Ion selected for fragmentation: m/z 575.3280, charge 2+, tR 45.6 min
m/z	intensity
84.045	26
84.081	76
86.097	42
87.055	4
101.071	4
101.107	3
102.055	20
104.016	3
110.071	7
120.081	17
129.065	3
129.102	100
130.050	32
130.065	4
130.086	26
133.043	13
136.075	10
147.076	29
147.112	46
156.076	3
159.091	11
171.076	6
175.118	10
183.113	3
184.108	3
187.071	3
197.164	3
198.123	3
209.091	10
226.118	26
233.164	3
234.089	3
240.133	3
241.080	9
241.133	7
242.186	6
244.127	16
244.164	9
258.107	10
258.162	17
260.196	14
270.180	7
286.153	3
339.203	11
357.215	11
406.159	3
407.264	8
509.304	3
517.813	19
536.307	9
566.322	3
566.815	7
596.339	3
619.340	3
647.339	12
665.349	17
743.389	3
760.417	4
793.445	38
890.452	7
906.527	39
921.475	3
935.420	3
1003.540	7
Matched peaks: -
Putative IDs: no reliable match
Precursor neutral mass: 1148.641 Da

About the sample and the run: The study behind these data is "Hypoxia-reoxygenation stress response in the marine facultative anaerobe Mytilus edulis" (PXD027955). The sample was sourced from Mytilus edulis. Experimental condition: material: digestive gland mitochondria; extract: phosphoprotein enrichment; treatment: hypoxia-reoxygenation (10 min anoxia, 15 min reoxygenation). The sample was digested using trypsin. Instrument = Q Exactive.